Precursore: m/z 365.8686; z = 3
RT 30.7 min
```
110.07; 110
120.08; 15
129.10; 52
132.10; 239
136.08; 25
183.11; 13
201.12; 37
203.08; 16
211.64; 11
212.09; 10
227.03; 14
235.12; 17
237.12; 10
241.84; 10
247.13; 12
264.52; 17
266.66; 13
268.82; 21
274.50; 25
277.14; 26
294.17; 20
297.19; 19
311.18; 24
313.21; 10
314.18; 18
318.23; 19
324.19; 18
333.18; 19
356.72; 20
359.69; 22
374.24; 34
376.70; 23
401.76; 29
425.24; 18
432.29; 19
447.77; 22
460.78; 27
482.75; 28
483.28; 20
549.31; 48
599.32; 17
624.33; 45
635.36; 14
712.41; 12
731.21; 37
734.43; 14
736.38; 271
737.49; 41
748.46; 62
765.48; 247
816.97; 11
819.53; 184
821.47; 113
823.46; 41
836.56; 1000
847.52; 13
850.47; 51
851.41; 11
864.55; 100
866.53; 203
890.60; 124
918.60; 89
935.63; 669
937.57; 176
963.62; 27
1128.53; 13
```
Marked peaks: 132.10 -> y1 | 247.13 -> y2 | 294.17 -> b2 | 211.64 -> b3(2+) | 311.18 -> b5(2+) | 736.38 -> b6 | 425.24 -> b7(2+) | 482.75 -> b8(2+) | 277.14 -> b2-NH3 | 266.66 -> b4-H2O(2+) | 359.69 -> b6-H2O(2+) | 110.07 -> Imm-H
Sequence: HRKQADLDL
Probability: 99%
Formula: C46H78N16O15 | Monoisotopic mass: 1094.5833 Da | Precursor mass error: +0.7 ppm | Matched intensity: 17% | Bond coverage: 6 of 8 | Observed mass: 1094.584 Da

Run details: The origin of the sample is Homo sapiens. Sample conditions: material: lung tumor tissue; clinical group: non-small cell lung carcinoma; extract: MHC class I immunoprecipitation (W6/32), eluted peptides. No enzymatic digestion preceded the measurement of these peptides. MS/MS acquired on orbitrap.